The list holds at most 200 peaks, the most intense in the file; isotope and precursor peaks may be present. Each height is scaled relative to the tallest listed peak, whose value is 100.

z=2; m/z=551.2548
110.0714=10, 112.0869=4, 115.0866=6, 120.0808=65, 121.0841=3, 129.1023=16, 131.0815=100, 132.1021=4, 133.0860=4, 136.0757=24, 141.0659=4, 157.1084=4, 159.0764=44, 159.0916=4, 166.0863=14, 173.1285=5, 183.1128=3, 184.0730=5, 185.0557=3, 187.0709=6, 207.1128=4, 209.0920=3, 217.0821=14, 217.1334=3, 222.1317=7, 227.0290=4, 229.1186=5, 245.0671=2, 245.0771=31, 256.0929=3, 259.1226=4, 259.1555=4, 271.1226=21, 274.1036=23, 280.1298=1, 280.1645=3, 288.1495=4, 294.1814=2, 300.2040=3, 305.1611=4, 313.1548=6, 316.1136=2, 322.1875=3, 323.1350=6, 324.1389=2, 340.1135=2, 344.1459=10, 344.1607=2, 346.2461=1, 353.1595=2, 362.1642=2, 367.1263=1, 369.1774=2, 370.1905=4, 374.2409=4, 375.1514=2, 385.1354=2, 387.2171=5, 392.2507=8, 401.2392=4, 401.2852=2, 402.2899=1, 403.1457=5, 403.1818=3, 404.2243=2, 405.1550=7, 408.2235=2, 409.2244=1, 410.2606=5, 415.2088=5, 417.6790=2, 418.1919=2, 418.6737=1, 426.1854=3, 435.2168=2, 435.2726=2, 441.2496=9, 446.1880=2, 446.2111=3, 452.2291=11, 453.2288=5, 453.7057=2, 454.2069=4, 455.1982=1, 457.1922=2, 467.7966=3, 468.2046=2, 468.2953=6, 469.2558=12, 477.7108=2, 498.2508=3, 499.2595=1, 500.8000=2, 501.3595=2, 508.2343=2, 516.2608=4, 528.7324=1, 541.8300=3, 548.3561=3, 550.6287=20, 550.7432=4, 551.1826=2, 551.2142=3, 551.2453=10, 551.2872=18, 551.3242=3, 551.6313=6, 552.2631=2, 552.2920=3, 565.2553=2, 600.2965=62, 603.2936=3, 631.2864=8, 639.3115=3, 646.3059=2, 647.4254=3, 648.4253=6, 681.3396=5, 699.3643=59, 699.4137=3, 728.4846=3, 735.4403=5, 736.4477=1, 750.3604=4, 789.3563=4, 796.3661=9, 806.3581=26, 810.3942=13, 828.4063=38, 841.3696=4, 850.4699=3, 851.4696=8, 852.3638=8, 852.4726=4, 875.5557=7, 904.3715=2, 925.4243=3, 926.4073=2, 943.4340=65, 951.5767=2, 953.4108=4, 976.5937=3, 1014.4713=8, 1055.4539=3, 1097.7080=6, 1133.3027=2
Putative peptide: SADEVMRFF (99%)
PTMs: none
Molecular formula: C49H72N12O15S
Share of listed intensity explained: 56%
Bond coverage: 8 of 8
From protein: Heterogeneous nuclear ribonucleoprotein H2 (HNRNPH2, P55795)
Residues: 23-31
Measured neutral mass: 1100.495 Da
What each peak is: 166.09 = y1+ | 313.15 = y2+ | 469.26 = y3+ | 600.30 = y4+ | 699.36 = y5+ | 828.41 = y6+ | 943.43 = y7+ | 1014.47 = y8+ | 159.08 = b2+ | 274.10 = b3+ | 403.15 = b4+ | 789.36 = b7+ | 452.23 = y3-NH3+ | 810.39 = y6-H2O+ | 925.42 = y7-H2O+ | 926.41 = y7-NH3+ | 141.07 = b2-H2O+ | 256.09 = b3-H2O+ | 385.14 = b4-H2O+ | 131.08 = a2+ | 375.15 = a4+ | 187.07 = AD internal | 217.08 = DE-CO internal | 229.12 = EV internal | 245.08 = DE internal | 288.15 = MR internal | 316.11 = ADE internal | 344.15 = DEV internal | 387.22 = VMR internal | 435.22 = MRF internal | 516.26 = EVMR internal | 112.09 = imm. R-NH3 | 120.08 = imm. F | 121.08 = imm. F isotope | 453.23 = y3-NH3+ isotope

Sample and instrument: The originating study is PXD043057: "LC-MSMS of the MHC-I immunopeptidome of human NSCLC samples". In terms of species, the sample is from Homo sapiens. Recorded for this sample: material: lung tumor tissue; clinical group: non-small cell lung carcinoma; extract: MHC class I immunoprecipitation (W6/32), eluted peptides. Proteolytic digestion was not part of the sample preparation. Tandem mass spectra were obtained on orbitrap.